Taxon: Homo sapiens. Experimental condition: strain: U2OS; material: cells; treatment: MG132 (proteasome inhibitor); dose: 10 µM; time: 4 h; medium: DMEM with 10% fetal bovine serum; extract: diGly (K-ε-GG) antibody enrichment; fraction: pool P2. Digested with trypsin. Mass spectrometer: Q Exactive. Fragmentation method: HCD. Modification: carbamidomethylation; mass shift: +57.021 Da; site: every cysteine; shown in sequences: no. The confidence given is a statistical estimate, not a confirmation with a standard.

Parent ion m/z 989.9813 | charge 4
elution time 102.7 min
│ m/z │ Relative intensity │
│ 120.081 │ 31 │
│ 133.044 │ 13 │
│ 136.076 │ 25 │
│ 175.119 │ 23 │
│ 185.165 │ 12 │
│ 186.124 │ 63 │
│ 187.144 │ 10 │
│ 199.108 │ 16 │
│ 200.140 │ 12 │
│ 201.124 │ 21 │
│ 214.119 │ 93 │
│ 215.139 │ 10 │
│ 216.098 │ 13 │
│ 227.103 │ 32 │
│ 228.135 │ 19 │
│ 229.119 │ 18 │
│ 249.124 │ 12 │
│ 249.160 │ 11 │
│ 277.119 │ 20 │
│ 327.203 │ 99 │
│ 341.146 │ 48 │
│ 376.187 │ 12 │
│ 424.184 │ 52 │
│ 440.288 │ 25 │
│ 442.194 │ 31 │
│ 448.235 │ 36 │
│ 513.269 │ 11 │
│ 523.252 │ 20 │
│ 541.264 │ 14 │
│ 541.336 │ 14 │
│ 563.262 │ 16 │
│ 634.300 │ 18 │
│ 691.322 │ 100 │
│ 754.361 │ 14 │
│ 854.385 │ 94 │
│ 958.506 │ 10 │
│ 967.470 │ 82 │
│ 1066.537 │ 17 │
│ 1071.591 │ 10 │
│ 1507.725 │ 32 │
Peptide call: NVILTSGCIIGACCNLNTFEVIPENTVIYGADCLR, probability 0.90
Formula: C169H274N46O55S4 | Monoisotopic mass: 3955.8941 Da | Bonds covered: 15 of 34 | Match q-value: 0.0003 | Source protein: Dynactin subunit 6 (DCTN6, O00399) | Protein positions: 116-150 | Species: Homo sapiens
Ion assignments:
120.081 → imm F
133.044 → imm C(cam)
136.076 → imm Y
175.119 → y1
186.124 → a2
187.144 → LT-CO internal
199.108 → PE-CO internal
200.140 → NL-CO internal
201.124 → TV internal
214.119 → b2
215.139 → LT internal
216.098 → NT internal
227.103 → PE internal
228.135 → NL internal
229.119 → EV internal
249.124 → TF internal
277.119 → FE internal
327.203 → b3
341.146 → PEN internal
376.187 → FEV internal
440.288 → b4
442.194 → PENT internal
448.235 → y3
541.264 → PENTV internal
541.336 → b5
563.262 → y4
634.300 → y5
691.322 → y6
754.361 → y13^2
854.385 → y7
958.506 → b9
967.470 → y8
1066.537 → y9
1071.591 → b10
1507.725 → y13